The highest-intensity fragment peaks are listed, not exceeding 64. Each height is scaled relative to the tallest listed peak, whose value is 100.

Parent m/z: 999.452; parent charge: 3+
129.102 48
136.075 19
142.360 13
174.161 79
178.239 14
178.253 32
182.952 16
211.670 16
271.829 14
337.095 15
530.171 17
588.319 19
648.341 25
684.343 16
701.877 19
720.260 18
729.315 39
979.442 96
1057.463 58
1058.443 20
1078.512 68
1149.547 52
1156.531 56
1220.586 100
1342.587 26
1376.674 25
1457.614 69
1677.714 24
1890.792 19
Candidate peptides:
1. AEQGAAREEDVGEDYGVAAVSEDC(+57.02)EVLK (highly likely)
Modifications: carbamidomethylation on C24
Formula: C123H194N34O51S
Calculated monoisotopic mass: 2995.3353 Da
Explained intensity: 70%
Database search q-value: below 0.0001
Source protein: Fatty acid synthase (fasn-1, P91871)
Species: Caenorhabditis elegans
Observed mass: 2995.334 Da
Order taken from the database: A1-R7, E8-D10, G12-E13, S21-D23, C24-K28
Labelled peaks: 129.10 = y(1)-H2O+ | 136.08 = imm(Y) | 648.34 = y(5)+ | 684.34 = b(7)+ | 729.32 = b(14)++ | 979.44 = y(8)+ | 1057.46 = b(10)+ | 1078.51 = y(9)+ | 1149.55 = y(10)+ | 1156.53 = b(11)+ | 1220.59 = y(11)+ | 1342.59 = b(13)+ | 1376.67 = y(13)+ | 1457.61 = b(14)+ | 1677.71 = b(16)+

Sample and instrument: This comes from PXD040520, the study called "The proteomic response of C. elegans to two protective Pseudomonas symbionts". Material from Caenorhabditis elegans was analysed. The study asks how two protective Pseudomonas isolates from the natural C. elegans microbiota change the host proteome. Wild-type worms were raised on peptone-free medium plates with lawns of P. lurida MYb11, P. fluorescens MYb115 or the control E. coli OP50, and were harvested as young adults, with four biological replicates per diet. Recorded for this sample: material: whole body; genotype: wild type; treatment: Escherichia coli OP50 (control); time: 12 h post L4 (young adult); medium: peptone-free medium plates. Protein cleavage by trypsin. Measured on Orbitrap Fusion Lumos (HCD).